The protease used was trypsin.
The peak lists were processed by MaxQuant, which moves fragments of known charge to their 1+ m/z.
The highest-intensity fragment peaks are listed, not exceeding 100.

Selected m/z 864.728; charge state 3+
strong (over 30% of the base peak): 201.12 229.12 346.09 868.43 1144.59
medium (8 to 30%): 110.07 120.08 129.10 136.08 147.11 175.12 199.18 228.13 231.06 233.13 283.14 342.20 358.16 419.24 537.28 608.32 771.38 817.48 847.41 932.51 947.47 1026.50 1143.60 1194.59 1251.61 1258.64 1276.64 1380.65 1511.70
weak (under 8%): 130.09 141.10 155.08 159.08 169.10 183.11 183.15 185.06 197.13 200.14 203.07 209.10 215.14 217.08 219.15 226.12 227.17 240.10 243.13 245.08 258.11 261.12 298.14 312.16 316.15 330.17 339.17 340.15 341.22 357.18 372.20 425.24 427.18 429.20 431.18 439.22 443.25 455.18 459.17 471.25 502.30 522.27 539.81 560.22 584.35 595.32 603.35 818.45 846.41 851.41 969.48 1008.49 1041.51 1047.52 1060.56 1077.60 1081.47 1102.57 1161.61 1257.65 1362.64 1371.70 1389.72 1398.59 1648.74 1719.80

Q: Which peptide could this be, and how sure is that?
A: DDDLTDVVAHMEGPAGTPYAGGTFR - confident, 99%

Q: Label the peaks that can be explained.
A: 175.12: y1+ +R | 537.28: y5+ | 608.32: y6+ +A | 771.38: y7+ +Y | 868.43: y8+ +P | 969.48: y9+ +T | 1026.50: y10+ +G | 1194.59: y12+ +PA | 1251.61: y13+ +G | 1380.65: y14+ +E | 1511.70: y15+ +M | 1648.74: y16+ +H | 1719.80: y17+ +A | 231.06: b2+ +DD | 346.09: b3+ +D | 459.17: b4+ +L | 560.22: b5+ +T | 1081.47: b10+ | 1398.59: b13+ +MEG | 851.41: y8-NH3+ | 1008.49: y10-H2O+ | 1362.64: y14-H2O+ | 203.07: a2+ | 431.18: a4+ | 141.10: internal PA-CO | 155.08: internal GP | 159.08: internal GT | 169.10: internal PA | 197.13: internal LT-H2O | 201.12: internal DL-CO | 209.10: internal AH | 215.14: internal LT | 217.08: internal TD | 226.12: internal GPA | 229.12: internal DL | 233.13: internal PY-CO | 261.12: internal PY | 298.14: internal TDV-H2O | 312.16: internal DLT-H2O | 316.15: internal TDV | 330.17: internal DLT | 439.22: internal VAHM | 110.07: imm H | 120.08: imm F | 136.08: imm Y

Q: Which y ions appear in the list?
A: y1, y5, y6, y7, y8, y9, y10, y12, y13, y14, y15, y16 and y17.